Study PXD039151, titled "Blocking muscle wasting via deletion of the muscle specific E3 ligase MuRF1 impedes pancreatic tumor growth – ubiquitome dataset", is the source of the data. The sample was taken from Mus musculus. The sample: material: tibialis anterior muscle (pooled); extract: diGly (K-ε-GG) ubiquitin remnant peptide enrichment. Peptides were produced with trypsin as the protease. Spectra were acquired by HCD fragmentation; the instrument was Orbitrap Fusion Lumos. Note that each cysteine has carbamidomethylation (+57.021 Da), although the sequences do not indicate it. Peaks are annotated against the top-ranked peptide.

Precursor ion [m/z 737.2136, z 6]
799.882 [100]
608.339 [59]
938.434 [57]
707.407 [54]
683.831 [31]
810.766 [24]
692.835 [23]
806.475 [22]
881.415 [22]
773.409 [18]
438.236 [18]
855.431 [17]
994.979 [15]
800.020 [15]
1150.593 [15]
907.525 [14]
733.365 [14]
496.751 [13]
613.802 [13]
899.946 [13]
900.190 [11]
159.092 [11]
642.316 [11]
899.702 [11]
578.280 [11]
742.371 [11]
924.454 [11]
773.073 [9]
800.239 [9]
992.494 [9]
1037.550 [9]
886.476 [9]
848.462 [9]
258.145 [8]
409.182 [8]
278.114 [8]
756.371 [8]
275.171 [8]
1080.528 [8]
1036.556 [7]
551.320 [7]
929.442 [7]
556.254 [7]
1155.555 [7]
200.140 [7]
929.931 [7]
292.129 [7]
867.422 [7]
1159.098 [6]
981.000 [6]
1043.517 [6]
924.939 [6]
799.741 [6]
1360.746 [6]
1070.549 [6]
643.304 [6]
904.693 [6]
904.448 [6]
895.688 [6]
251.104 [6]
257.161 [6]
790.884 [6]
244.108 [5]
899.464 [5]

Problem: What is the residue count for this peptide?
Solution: 39 residues in total.

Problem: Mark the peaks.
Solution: imm. W 159.092 | internal GW 244.108 | y2-18 257.161 | y2-17 258.145 | y2 275.171 | internal YN 278.114 | internal YQ 292.129 | b4 409.182 | y3 438.236 | b9^2+ 496.751 | y4 551.320 | b5 556.254 | b10^2+ 578.280 | y5 608.339 | b11^2+ 613.802 | b12^2+ 642.316 | b13-18^2+ 683.831 | b13^2+ 692.835 | y6 707.407 | b14-18^2+ 733.365 | b14^2+ 742.371 | b7 756.371 | y20^3+ 773.073 | y20^3+ isotope 773.409 | b15-18^2+ 790.884 | b15^2+ 799.882 | y7 806.475 | y21^3+ 810.766 | y22^3+ 848.462 | b8 855.431 | b16^2+ 881.415 | y23^3+ 886.476 | y8 907.525 | b17-18^2+ 929.442 | b17-17^2+ 929.931 | b17^2+ 938.434 | b9 992.494 | b18^2+ 994.979 | y9 1036.556 | y18^2+ 1037.550 | y10 1150.593 | b10 1155.555 | y20^2+ 1159.098 | y12 1360.746

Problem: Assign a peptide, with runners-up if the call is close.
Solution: AEAHFSLVHYAGTVDYNIIGWLDKNKDPLNETVVGLYQK (confidence 99%)

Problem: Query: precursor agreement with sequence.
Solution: Computed m/z 737.2137, giving -0.1 ppm error.

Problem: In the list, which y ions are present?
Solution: y2, y3, y4, y5, y6, y7, y8, y9, y10, y12, y18, y20, y21, y22 and y23.

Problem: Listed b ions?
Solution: b4, b5, b7, b8, b9, b10, b11, b12, b13, b14, b15, b16, b17 and b18.